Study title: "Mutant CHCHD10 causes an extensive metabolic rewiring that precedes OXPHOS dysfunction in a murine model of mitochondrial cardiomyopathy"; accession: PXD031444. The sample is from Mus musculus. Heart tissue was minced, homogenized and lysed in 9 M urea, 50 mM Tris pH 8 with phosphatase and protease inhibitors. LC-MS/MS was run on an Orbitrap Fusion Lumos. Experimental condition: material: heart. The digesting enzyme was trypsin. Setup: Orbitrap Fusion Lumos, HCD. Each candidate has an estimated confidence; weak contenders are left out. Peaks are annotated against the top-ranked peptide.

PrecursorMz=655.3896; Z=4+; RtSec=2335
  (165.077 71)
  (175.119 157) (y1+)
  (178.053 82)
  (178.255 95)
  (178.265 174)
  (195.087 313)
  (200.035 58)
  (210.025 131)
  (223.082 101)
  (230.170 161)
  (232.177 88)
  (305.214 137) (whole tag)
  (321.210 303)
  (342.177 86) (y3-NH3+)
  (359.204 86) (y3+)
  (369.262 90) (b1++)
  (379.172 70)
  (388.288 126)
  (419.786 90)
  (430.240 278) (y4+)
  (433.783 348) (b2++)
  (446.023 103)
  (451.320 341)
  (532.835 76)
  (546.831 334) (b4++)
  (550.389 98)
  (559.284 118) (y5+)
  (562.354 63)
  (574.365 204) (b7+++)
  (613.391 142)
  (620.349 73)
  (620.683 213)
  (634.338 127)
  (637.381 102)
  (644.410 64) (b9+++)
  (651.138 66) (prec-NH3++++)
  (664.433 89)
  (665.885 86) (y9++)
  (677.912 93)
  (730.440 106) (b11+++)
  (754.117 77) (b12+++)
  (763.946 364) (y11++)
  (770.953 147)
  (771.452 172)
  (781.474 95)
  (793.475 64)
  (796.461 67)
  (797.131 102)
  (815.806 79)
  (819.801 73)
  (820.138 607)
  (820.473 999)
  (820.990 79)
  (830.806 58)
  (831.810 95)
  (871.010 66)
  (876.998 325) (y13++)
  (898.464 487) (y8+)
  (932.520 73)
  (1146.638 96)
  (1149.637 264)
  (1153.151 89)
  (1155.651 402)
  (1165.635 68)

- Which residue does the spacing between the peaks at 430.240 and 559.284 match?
  They sit 129.044 apart, and that matches glutamate (E) (residue mass 129.043).

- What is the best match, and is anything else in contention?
  (+304.21)-K(+304.21)EPEPVK(+304.21)PLEEAPSR
Probability: 0.99

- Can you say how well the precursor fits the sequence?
  We calculate m/z 655.3888, so the error is +1.2 ppm.

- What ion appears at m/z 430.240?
  At m/z 430.240 the ion is y4+, which denotes the last 4 residues (APSR), charge 1+.